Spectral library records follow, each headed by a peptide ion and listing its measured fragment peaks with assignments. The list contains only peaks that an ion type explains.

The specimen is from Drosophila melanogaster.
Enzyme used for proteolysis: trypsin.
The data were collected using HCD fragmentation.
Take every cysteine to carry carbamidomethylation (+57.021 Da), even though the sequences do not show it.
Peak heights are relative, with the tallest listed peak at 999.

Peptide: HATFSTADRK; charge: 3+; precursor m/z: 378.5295
110.0722 866 immonium H
112.0879 165 immonium R-NH3
120.0815 999 immonium F
129.1031 857 y1-H2O
130.0871 191 y1-NH3
147.1136 361 y1
209.1044 758 b2
310.1520 533 b3
418.2430 237 y3
439.2108 176 b4-H2O
457.2216 278 b4
489.2806 805 y4
526.2419 185 b5-H2O
590.3289 339 y5
677.3607 205 y6
P(correct): 0.99

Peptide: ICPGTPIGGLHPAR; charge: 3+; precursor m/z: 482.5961
110.0721 139 immonium H
127.0873 130 int. PG-CO
133.0436 247 immonium C(cam)
155.0821 660 int. PG
175.1197 248 y1
228.1351 67 int. IGG
246.1280 230 a2
256.1300 392 int. PGT
258.0920 81 int. CP
274.1229 430 b2
315.1127 234 int. CPG
343.2102 506 y3
354.2017 59 y7++
459.2709 389 y9++
480.2701 234 y4
500.7909 155 y10-H2O++
509.7955 75 y10++
575.3334 78 int. PIGGLH
577.8283 72 y12-H2O++
586.8313 92 y12++
650.3750 164 y6
707.3975 999 y7
820.4850 280 y8
917.5358 914 y9
1018.5796 57 y10
1075.6028 147 y11
P(correct): 0.99